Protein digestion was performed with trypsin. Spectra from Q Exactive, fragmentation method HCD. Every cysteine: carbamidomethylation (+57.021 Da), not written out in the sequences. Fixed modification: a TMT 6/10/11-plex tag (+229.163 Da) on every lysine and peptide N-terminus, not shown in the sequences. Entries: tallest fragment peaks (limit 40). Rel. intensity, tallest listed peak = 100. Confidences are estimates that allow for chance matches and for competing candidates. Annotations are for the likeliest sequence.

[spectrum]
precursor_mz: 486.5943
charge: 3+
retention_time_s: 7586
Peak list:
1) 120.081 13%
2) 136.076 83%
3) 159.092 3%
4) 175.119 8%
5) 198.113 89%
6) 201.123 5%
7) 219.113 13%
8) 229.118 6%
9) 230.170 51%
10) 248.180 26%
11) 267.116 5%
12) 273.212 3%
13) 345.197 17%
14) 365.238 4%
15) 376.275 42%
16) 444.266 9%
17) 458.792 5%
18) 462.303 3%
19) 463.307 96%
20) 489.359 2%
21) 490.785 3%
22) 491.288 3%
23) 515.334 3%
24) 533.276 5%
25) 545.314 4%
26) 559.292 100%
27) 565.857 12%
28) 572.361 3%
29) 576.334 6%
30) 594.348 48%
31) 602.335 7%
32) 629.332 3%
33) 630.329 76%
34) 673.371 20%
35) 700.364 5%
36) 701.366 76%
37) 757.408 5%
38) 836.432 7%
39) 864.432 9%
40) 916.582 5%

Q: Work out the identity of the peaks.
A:
- 376.275: y1 +K
- 463.307: y2 +S
- 594.348: y3 +M
- 757.408: y4 +Y
- 345.197: b1 +D
- 444.266: b2 +V
- 559.292: b3 +D
- 630.329: b4 +A
- 701.366: b5 +A
- 864.432: b6 +Y
- 576.334: y3-H2O
- 602.335: a4
- 673.371: a5
- 836.432: a6
- 136.076: imm(Y)
- 230.170: tag ion

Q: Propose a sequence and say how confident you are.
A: DVDAAYMSK, very high

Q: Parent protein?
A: Keratin, type II cytoskeletal 7 (KRT7, P08729), residues 200 to 208.

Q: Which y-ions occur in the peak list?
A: y1, y2, y3 and y4.

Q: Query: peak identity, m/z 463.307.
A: The peak at m/z 463.307 is the ion y2, which here means the last 2 residues (SK), charge 1+.

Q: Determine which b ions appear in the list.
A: b1, b2, b3, b4, b5 and b6.